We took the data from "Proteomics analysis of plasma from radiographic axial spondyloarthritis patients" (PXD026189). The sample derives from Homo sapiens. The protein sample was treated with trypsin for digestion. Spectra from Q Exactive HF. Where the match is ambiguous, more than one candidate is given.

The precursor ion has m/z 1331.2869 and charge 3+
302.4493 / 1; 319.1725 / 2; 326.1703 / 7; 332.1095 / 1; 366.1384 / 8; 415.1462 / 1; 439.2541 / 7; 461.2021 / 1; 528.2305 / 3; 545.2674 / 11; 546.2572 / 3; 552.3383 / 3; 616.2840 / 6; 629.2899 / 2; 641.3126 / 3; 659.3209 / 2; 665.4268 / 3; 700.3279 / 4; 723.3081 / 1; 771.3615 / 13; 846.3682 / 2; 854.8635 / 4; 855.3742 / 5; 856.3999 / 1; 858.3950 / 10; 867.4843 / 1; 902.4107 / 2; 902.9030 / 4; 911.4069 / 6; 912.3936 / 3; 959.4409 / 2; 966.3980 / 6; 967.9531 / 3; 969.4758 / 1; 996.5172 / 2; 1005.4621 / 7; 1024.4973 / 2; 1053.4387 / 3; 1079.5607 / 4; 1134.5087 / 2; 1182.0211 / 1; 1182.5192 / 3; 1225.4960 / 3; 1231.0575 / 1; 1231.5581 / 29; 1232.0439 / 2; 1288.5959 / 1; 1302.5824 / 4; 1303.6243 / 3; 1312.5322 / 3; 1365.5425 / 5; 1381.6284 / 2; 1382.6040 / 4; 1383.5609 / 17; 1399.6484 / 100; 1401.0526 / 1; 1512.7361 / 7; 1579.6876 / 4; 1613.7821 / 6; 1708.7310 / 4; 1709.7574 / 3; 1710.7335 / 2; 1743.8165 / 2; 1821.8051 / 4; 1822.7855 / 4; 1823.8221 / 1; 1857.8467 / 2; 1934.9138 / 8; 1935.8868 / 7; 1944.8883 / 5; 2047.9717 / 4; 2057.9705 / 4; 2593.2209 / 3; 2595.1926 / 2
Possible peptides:
#1 LHDNQN(deam)GWSGDSAPVELILSDETLPAPEFSPEPESGR (prob. 0.70)
#2 LHDNQ(deam)NGWSGDSAPVELILSDETLPAPEFSPEPESGR (prob. 0.15)
#3 LHDN(deam)QNGWSGDSAPVELILSDETLPAPEFSPEPESGR (prob. 0.10)
Taxon: Homo sapiens; Neutral mass: 3990.839 Da
Labelled peaks for the first candidate: y3 +SGR (319.1725), y5 +PE (545.2674), y7 +PE (771.3615), y8 +S (858.3950), y9 +F (1005.4621), y10 +E (1134.5087), y11 +P (1231.5581), y11^2 (616.2840), y12 +A (1302.5824), y13 +P (1399.6484), y13^2 (700.3279), y14 +L (1512.7361), y15 +T (1613.7821), y17 +DE (1857.8467), y18 +S (1944.8883), y19 +L (2057.9705), b6 (723.3081), b8 +GW (966.3980), b9 +S (1053.4387), b11 +GD (1225.4960), b12 +S (1312.5322), b13 +A (1383.5609), b15 +PV (1579.6876), b16 +E (1708.7310), b16^2 (854.8635), b17 +L (1821.8051), b17^2 (911.4069), b18 +I (1934.9138), b18^2 (967.9531), b19 +L (2047.9717), b19^2 (1024.4973), b24 (2593.2209), y13-H2O (1381.6284), b13-H2O (1365.5425), b17-H2O^2 (902.4107), b17-NH3^2 (902.9030), b18-NH3^2 (959.4409), b23-NH3^2 (1232.0439), b24-NH3^2 (1288.5959), PVE internal (326.1703), SDE internal (332.1095), PVEL internal (439.2541), PEFS internal (461.2021), PVELI internal (552.3383), PAPEFS internal (629.2899), PVELIL internal (665.4268)